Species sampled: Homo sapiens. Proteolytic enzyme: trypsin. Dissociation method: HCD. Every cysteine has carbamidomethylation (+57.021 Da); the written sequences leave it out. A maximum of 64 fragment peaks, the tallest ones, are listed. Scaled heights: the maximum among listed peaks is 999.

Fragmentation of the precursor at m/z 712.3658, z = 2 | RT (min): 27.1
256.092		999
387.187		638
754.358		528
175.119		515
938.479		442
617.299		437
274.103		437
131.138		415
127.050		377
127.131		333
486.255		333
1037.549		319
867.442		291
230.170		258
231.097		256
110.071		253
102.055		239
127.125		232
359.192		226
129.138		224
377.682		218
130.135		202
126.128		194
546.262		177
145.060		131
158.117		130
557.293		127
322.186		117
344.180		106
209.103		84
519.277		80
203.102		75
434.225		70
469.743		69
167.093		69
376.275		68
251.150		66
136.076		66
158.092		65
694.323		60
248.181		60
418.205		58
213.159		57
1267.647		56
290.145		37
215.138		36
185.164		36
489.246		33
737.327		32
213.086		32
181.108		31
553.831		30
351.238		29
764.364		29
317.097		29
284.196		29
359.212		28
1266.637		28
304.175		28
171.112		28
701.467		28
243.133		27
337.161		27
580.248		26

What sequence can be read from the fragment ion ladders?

For the precursor at m/z 712.3658 in charge state 2+, the neutral mass is 1422.717 Da.

y series | from C-terminus | start H2O + H+ (19.018):
y1 175.119: +156.101 = R
y2 290.145: +115.026 = D
y3 418.205: +128.060 = Q
y4 546.262: +128.057 = Q
y5 617.299: +71.037 = A
y6 754.358: +137.059 = H
y7 867.442: +113.084 = L/I
y8 938.479: +71.037 = A
y9 1037.549: +99.070 = V
Last y ion to MH+: 386.18 = a gap of unknown composition

Reading from the N-terminal end, the b series starts at a proton (1.007):
b(n) 145.060: +144.053 = a gap that fits G + S (order open)
b(n) 274.103: +129.043 = E
b(n) 387.187: +113.084 = L/I
b(n) 486.255: +99.068 = V
b(n) 557.293: +71.038 = A

Sequence with mass gaps: (144.053 Da)ELVALHAQQDR. L = Leu or Ile.

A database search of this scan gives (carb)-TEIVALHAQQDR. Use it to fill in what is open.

144.053 Da is (carb)-T, whose residues add up to 144.053.
Whole peptide: calculated 1422.722 Da, measured 1422.717.

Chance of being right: 99%
Fragment assignments: 102.06 is E immonium | 110.07 is H immonium | 145.06 is b_1 | 158.09 is y_1-17 | 171.11 is internal-VA | 175.12 is y_1 | 181.11 is internal-HA-28 | 185.16 is internal-IV-28 | 209.10 is internal-HA | 213.16 is internal-IV | 215.14 is internal-EI-28 | 243.13 is internal-EI | 251.15 is internal-LH | 256.09 is b_2-18 | 274.10 is b_2 | 284.20 is internal-IVA | 290.15 is y_2 | 322.19 is internal-ALH | 337.16 is internal-HAQ | 359.19 is a_3 | 377.68 is y_6(2+) | 387.19 is b_3 | 418.21 is y_3 | 434.23 is y_7(2+) | 469.74 is y_8(2+) | 486.26 is b_4 | 519.28 is y_9(2+) | 546.26 is y_4 | 557.29 is b_5 | 617.30 is y_5 | 737.33 is y_6-17 | 754.36 is y_6 | 867.44 is y_7 | 938.48 is y_8 | 1037.55 is y_9